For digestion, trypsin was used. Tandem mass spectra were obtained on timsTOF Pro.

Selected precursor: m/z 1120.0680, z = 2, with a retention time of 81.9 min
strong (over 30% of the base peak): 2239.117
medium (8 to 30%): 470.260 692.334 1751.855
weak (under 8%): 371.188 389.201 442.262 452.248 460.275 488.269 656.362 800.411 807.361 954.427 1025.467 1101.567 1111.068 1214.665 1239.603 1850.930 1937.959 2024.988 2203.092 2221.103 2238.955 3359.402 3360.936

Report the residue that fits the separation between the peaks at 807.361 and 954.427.
The separation is 147.066, consistent with phenylalanine (F) at residue mass 147.068.

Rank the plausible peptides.
1) TISSVPAGSSLTLAFDPSFEGR [0.99]

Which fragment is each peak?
{"b(4)-H2O": 371.188, "b(4)": 389.201, "a(5)": 460.275, "b(5)-H2O": 470.260, "b(5)": 488.269, "b(7)": 656.362, "y(6)": 692.334, "b(9)": 800.411, "y(7)": 807.361, "y(8)": 954.427, "y(9)": 1025.467, "b(12)": 1101.567, "parent-H2O^2": 1111.068, "b(13)": 1214.665, "y(11)": 1239.603, "y(17)": 1751.855, "y(18)": 1850.930, "y(19)": 1937.959, "y(20)": 2024.988, "parent": 2239.117}